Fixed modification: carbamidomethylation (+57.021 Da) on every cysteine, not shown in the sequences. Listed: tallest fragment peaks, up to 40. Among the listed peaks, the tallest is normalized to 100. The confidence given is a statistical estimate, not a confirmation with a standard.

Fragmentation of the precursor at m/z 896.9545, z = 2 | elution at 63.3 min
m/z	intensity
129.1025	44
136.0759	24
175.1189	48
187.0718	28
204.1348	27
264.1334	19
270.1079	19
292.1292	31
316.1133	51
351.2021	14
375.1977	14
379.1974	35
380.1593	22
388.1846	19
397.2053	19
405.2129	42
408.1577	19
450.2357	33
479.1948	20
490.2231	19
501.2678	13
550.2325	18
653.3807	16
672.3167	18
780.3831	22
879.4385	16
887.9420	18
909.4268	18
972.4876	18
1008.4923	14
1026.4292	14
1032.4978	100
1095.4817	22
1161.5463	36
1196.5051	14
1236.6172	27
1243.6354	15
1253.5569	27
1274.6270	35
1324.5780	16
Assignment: DAELKDLVEGFKEDGK
Confidence: 0.99
Modified residues: none
Chemical formula: C78H125N19O29
Monoisotopic mass: 1791.8891 Da
Mass error: +3.0 ppm
Share of listed intensity explained: 30%
Bonds covered: 8 of 15
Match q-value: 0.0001
Protein match: Uncharacterized protein (MXAN_0454, Q1DF49)
Species: Myxococcus xanthus
Peak assignments:
129.1025	44	y1-H2O
136.0759	24	?
175.1189	48	?
187.0718	28	b2
204.1348	27	y2
264.1334	19	?
270.1079	19	?
292.1292	31	?
316.1133	51	b3
351.2021	14	?
375.1977	14	?
379.1974	35	?
380.1593	22	?
388.1846	19	?
397.2053	19	?
405.2129	42	FKE internal
408.1577	19	?
450.2357	33	?
479.1948	20	?
490.2231	19	?
501.2678	13	?
550.2325	18	?
653.3807	16	?
672.3167	18	b6
780.3831	22	y7
879.4385	16	?
887.9420	18	parent-H2O^2+
909.4268	18	y8
972.4876	18	?
1008.4923	14	y9
1026.4292	14	?
1032.4978	100	?
1095.4817	22	?
1161.5463	36	?
1196.5051	14	?
1236.6172	27	y11
1243.6354	15	?
1253.5569	27	?
1274.6270	35	?
1324.5780	16	?

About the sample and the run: The sample derives from Myxococcus xanthus DK 1622. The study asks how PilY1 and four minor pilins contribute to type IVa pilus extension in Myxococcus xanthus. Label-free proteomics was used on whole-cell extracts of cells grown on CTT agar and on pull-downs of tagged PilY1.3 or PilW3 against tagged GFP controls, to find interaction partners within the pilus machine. The sample: strain: DK1622 derivative. Digestion protease: trypsin. Recorded on Q Exactive.